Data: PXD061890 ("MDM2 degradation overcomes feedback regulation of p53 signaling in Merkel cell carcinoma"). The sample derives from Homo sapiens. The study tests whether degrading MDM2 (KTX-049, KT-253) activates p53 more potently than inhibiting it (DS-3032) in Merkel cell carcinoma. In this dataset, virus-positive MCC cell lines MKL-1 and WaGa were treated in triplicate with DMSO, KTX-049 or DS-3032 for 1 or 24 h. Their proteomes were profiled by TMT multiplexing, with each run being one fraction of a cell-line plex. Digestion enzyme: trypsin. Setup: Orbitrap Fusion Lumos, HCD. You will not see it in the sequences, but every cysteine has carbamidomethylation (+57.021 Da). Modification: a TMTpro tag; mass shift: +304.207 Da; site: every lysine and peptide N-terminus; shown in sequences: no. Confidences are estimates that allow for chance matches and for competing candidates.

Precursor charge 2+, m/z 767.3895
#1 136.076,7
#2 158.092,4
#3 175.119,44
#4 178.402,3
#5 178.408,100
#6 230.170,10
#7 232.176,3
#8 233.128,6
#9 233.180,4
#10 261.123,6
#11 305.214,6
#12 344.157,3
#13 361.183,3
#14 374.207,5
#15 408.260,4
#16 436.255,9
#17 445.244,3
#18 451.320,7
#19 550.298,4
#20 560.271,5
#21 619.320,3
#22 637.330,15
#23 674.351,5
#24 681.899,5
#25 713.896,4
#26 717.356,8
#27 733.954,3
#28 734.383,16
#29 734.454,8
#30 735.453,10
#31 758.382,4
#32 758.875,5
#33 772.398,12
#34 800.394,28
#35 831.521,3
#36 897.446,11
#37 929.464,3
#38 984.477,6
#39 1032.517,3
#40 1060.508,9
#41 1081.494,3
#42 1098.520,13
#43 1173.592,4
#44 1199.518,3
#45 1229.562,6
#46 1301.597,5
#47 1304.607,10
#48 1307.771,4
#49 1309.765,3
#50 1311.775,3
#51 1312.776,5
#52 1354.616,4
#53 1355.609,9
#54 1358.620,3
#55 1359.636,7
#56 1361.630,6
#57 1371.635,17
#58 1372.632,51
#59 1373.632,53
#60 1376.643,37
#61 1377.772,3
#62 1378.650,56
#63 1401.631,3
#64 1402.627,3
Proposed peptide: MNSYPYLADR 99%
Calculated monoisotopic mass: 1532.7618 Da
Precursor mass error: +1.7 ppm
Intensity explained: 34%
Taxon: Homo sapiens
Measured neutral mass: 1532.764 Da
Annotation: imm Y = 136.076 | y1-17 = 158.092 | y1 = 175.119 | whole tag = 305.214 | y3-17 = 344.157 | y3 = 361.183 | internal-PYL = 374.207 | a1 = 408.260 | b1 = 436.255 | internal-PYLA = 445.244 | b2 = 550.298 | internal-PYLAD = 560.271 | b3-18 = 619.320 | b3 = 637.330 | y6-17 = 717.356 | y6 = 734.383 | precursor-18^2 = 758.382 | precursor-17^2 = 758.875 | a4 = 772.398 | b4 = 800.394 | b5 = 897.446 | y8 = 984.477 | a6 = 1032.517 | b6 = 1060.508 | y9-17 = 1081.494 | y9 = 1098.520 | b7 = 1173.592